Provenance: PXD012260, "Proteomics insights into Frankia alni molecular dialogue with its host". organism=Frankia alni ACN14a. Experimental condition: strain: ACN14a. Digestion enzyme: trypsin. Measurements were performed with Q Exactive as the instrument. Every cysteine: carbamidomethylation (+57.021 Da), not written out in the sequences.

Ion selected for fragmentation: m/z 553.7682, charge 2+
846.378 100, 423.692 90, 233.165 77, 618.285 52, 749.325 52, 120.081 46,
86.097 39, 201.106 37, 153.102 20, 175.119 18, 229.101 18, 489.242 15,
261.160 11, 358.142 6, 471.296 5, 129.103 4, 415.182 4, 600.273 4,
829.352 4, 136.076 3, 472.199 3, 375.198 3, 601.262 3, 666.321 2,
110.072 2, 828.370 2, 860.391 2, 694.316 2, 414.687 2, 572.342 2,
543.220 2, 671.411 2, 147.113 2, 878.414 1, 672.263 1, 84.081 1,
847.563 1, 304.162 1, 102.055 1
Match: FIPMENAER - confident
Theoretical neutral mass: 1105.5226 Da; Precursor mass error: -0.7 ppm; Intensity explained: 83%; Bond coverage: 6 of 8; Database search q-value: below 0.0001; Protein match: MPN domain-containing protein (FRAAL1498, Q0RQM0); Residues: 40-48; Organism: Frankia alni; Neutral mass: 1105.522 Da; Residues the ladder does not order: F1-I2, M4-E5
Peak labels: 175.119 is y1 +R, 304.162 is y2 +E, 375.198 is y3 +A, 489.242 is y4 +N, 749.325 is y6 +ME, 846.378 is y7 +P, 423.692 is y7²⁺, 261.160 is b2 +FI, 600.273 is y5-H2O, 601.262 is y5-NH3, 828.370 is y7-H2O, 829.352 is y7-NH3, 414.687 is y7-H2O²⁺, 415.182 is y7-NH3²⁺, 233.165 is a2, 201.106 is int. PM-CO, 229.101 is int. PM, 358.142 is int. PME, 543.220 is int. PMENA, 672.263 is int. PMENAE, 86.097 is immonium L/I, 102.055 is immonium E, 120.081 is immonium F
Apparently also in the isolation window: RYAESSPSIVTPLNK, 3+, precursor 554.63. Ions: 147.113 is y1, 471.296 is y4, 572.342 is y5, 671.411 is y6, 694.316 is b6